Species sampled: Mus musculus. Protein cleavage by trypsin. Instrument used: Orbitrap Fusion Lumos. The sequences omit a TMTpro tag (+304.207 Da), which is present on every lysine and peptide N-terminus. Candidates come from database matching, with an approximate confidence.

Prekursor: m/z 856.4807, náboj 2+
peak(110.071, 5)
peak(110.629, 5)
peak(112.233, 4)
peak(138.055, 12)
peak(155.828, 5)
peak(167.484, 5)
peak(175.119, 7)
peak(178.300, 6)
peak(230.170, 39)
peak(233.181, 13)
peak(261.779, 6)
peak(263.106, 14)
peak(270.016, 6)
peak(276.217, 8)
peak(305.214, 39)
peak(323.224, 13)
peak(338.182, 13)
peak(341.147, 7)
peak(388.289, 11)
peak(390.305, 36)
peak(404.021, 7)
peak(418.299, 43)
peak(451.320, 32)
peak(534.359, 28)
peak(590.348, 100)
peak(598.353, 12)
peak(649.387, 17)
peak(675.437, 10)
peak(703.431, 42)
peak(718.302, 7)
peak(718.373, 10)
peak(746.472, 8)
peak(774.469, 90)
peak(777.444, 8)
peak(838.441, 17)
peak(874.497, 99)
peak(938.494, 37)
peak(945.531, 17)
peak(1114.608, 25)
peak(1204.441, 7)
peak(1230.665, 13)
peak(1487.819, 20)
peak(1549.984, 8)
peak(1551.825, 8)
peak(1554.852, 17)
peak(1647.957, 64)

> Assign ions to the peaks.
whole tag (305.214), PQD internal (341.147), a1 (390.305), b1 (418.299), y1 (451.320), y2-CH4SO (534.359), b3 (590.348), y2 (598.353), y3-CH4SO (649.387), a4 (675.437), b4 (703.431), a5 (746.472), b5 (774.469), y4-CH4SO (777.444), y5-CH4SO (874.497), y5 (938.494), y6-CH4SO (945.531), b8 (1114.608), y9-CH4SO (1230.665)

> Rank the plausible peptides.
1) IGDLAPQDM(+15.99)K	99%

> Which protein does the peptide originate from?
Rho GTPase-activating protein 18 (Arhgap18, Q8K0Q5), residues 276 to 285.

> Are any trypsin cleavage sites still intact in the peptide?
No, none.

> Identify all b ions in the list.
b1, b3, b4, b5 and b8.